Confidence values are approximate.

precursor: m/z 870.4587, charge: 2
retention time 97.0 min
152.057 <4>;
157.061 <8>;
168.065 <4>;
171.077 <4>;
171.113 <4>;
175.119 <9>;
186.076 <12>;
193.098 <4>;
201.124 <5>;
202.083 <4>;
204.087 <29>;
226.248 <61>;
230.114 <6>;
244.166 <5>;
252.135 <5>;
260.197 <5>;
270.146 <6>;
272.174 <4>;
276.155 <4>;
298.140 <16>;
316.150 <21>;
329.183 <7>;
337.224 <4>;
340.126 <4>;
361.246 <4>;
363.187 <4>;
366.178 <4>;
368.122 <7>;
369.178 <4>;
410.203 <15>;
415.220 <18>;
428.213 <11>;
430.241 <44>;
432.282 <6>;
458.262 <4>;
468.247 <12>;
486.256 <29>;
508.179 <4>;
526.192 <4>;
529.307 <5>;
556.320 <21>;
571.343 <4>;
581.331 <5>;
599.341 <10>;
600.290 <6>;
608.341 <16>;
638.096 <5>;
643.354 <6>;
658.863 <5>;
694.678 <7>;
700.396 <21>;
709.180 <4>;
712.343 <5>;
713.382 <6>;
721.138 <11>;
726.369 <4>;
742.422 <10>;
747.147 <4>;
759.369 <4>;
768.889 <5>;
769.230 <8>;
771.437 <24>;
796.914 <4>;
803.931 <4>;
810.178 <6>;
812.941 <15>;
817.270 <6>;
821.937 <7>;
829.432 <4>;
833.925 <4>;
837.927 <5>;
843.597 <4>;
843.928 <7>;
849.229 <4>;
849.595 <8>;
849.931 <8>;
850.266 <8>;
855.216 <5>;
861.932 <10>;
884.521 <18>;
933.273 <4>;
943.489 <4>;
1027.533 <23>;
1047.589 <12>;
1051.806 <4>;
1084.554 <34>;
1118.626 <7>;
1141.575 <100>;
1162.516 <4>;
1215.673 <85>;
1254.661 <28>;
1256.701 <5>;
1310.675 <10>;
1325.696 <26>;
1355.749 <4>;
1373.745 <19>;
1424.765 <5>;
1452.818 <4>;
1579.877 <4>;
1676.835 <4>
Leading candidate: DSIVAIGGPTWNVPTGR - 99%
PTMs: none
Elemental formula: C77H122N22O24
Monoisotopic mass: 1738.9002 Da
Bond coverage: 12 of 16
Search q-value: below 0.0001
Residues the ladder does not order: S2-I3, P9-T10, P14-G16
Fragment ions: y(11)+ 1141.575, y(4)+ 430.241, y(10)+ 1084.554, b(5)+ 486.256, y(12)+ 1254.661, y(13)+ 1325.696, y(9)+ 1027.533, b(3)+ 316.150, b(4)+ 415.220, b(3)-H2O+ 298.140, y(16)++ 812.941, b(5)-H2O+ 468.247, b(13)+ 1310.675, b(6)+ 599.341, y(1)+ 175.119, b(8)+ 713.382, y(6)+ 643.354, b(6)-H2O+ 581.331, y(14)+ 1424.765, y(5)+ 529.307, y(7)+ 829.432, a(5)+ 458.262, y(16)-H2O++ 803.931, a(6)+ 571.343

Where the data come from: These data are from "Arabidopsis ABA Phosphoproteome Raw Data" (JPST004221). In terms of species, the sample is from Arabidopsis thaliana. The protease here was trypsin. MS2 spectra: HCD, acquired on Q Exactive.